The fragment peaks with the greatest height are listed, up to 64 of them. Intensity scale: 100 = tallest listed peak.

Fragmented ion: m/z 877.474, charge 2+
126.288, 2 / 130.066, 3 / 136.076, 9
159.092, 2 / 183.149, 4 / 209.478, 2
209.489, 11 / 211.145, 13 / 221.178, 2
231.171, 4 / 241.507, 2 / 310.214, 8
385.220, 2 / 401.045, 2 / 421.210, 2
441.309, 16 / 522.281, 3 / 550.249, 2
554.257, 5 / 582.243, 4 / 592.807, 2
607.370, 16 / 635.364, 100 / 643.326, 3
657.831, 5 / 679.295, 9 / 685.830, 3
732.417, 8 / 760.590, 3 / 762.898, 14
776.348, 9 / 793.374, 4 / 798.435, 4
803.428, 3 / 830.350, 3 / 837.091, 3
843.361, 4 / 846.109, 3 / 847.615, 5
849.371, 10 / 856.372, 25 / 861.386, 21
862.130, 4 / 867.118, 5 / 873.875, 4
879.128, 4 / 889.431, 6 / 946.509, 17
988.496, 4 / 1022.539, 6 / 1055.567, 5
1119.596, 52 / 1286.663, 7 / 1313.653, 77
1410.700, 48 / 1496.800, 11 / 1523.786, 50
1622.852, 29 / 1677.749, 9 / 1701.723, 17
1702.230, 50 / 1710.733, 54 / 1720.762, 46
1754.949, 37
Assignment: IRDHLPPPEEEPLVL
Confidence: 0.99
Alternative assignments: n/a
Modified residues: none | Intensity explained: 51% | Bonds covered: 10 of 14 | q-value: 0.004 | Observed mass: 1752.933 Da | Order taken from the database: I1-D3, P7-E9
Matched peaks: 183.15 (int(LP-CO)), 211.15 (int(LP)), 231.17 (y2+), 310.21 (int(PLV)), 385.22 (b3+), 421.21 (int(PPPE)), 441.31 (y4+), 522.28 (b4+), 550.25 (int(PPPEE)), 582.24 (int(PPEEE)), 592.81 (b10++), 607.37 (a5+), 635.36 (b5+), 679.30 (int(PPPEEE)), 732.42 (b6+), 1022.54 (y9+), 1055.57 (b9+), 1119.60 (y10+), 1313.65 (b11+), 1410.70 (b12+), 1523.79 (b13+), 1622.85 (b14+)

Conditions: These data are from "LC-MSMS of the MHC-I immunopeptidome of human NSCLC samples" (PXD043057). Biological source: Homo sapiens. Sample conditions: material: lung tumor tissue; clinical group: non-small cell lung carcinoma; extract: MHC class I immunoprecipitation (W6/32), eluted peptides. No protease digestion was performed before the peptides were measured. Mass spectrometer used: orbitrap.